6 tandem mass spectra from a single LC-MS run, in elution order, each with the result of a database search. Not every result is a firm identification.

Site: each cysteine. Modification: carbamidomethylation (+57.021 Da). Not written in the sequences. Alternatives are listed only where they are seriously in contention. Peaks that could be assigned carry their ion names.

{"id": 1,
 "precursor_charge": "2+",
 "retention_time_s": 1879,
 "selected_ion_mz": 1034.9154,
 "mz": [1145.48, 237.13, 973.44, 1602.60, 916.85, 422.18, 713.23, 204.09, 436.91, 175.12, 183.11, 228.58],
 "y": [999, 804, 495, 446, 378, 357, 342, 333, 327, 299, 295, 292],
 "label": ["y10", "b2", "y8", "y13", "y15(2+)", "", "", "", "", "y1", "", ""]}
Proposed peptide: VHTECCHGDLLECAD[Dehydrated]DR (15%); or VHTECCHGDLLECADD[Dehydrated]R (15%); or other (70%)
Neutral mass: 2067.816 Da

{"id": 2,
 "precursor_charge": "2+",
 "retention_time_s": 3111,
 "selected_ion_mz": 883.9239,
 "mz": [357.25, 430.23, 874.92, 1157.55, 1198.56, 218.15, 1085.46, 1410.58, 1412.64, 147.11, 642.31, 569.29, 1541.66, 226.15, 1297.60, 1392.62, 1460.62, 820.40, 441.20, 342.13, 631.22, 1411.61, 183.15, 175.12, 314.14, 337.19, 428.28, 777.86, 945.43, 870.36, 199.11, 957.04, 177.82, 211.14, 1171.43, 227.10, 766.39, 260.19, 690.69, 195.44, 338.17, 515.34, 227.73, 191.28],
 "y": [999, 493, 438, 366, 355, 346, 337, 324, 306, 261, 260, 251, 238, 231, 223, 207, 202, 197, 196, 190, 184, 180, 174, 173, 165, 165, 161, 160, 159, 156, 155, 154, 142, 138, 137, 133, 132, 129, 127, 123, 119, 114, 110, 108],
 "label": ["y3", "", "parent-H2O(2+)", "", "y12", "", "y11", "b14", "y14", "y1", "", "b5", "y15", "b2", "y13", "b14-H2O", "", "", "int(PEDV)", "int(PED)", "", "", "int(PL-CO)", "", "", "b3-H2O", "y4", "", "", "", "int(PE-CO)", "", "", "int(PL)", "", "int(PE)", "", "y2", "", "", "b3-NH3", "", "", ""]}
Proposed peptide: KPEDVLD[Dehydrated]DDDAGSAPLK (20%); or KPEDVLDD[Dehydrated]DDAGSAPLK (20%); or KPEDVLDDD[Dehydrated]DAGSAPLK (20%); or KPEDVLDDDD[Dehydrated]AGSAPLK (20%); or other (20%)
Neutral mass: 1765.833 Da

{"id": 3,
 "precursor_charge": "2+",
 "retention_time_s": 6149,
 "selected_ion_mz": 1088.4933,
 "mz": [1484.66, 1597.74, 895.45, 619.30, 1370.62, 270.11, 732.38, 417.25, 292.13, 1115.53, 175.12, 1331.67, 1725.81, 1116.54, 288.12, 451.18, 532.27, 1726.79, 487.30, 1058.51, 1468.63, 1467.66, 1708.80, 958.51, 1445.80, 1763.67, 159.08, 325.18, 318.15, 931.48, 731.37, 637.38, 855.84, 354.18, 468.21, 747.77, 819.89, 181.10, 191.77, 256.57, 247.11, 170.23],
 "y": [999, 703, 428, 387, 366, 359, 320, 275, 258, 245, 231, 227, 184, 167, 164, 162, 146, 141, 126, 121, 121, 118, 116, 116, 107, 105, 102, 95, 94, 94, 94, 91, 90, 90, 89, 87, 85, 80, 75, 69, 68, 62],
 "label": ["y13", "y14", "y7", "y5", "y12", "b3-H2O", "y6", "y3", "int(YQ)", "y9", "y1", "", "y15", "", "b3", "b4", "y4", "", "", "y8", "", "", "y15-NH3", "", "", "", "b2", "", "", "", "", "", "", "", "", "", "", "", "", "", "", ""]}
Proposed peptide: ASEYQLND[Dehydrated]SAGYYLSDLER (65%); or ASEYQLNDS[Dehydrated]AGYYLSDLER (25%)
Neutral mass: 2174.972 Da

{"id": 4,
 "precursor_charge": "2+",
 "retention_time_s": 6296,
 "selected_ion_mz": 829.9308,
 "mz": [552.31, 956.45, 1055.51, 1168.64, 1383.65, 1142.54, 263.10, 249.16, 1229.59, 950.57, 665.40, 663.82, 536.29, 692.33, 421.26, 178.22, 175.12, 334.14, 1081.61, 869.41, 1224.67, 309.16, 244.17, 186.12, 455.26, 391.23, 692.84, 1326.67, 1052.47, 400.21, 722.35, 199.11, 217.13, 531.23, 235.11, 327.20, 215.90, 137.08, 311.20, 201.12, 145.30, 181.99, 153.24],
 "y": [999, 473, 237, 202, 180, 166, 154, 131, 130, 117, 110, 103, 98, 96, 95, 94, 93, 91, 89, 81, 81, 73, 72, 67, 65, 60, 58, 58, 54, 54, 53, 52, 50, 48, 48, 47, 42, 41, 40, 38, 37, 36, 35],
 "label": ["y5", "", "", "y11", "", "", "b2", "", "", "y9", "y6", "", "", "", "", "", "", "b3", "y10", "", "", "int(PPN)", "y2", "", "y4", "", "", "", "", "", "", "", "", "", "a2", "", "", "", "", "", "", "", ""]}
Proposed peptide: FDARSMTALLPPNPK as its M+1 isotope (90%)
Mods: none; Bonds covered: 9 of 14; Neutral mass: 1657.847 Da (M+1 peak)

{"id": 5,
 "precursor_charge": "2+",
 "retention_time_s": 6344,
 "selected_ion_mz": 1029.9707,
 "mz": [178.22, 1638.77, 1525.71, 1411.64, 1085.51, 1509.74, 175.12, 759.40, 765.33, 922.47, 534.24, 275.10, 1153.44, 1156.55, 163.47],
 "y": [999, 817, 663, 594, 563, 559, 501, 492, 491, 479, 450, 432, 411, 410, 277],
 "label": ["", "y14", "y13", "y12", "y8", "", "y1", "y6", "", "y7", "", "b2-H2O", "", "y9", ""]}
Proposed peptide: EYQLND[Dehydrated]SAAYYLNDLER (65%); or EYQLNDS[Dehydrated]AAYYLNDLER (25%)
Neutral mass: 2057.927 Da

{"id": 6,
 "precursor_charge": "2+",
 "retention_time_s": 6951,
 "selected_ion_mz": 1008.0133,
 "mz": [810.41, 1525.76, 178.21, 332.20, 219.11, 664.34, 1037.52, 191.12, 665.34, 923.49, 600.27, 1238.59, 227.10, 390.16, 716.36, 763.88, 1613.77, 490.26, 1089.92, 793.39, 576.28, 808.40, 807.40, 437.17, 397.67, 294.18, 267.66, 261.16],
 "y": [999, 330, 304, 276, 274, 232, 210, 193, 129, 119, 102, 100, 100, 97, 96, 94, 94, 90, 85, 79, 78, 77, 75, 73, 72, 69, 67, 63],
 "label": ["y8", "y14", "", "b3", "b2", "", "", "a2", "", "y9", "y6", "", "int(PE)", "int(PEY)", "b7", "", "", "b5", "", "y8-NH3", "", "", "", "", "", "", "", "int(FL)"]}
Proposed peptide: AFLASPEYVNLPINGNGKQ[Ammonia-loss] (35%); or other (65%)
Neutral mass: 2014.012 Da

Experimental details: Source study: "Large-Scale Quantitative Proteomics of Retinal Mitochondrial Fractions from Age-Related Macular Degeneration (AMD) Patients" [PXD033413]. The biological material was derived from Homo sapiens. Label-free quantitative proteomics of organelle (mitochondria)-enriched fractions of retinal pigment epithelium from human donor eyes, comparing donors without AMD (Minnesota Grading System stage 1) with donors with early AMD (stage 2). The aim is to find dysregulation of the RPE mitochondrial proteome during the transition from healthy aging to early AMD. RPE pellets freeze/thawed, differential centrifugation to organelle-enriched fraction; surfactant cocktail extraction, precipitation, on-pellet tryptic digestion; nano-LC (65 cm C18, 180 min) Orbitrap Fusion Lumos DDA, HCD, 240k MS1 (IonStar label-free). Experimental condition: material: retinal pigment epithelium, organelle-enriched fraction; clinical group: early AMD (Minnesota Grading System stage 2). Enzymatic digestion was performed using trypsin. Instrument: Orbitrap Fusion Lumos.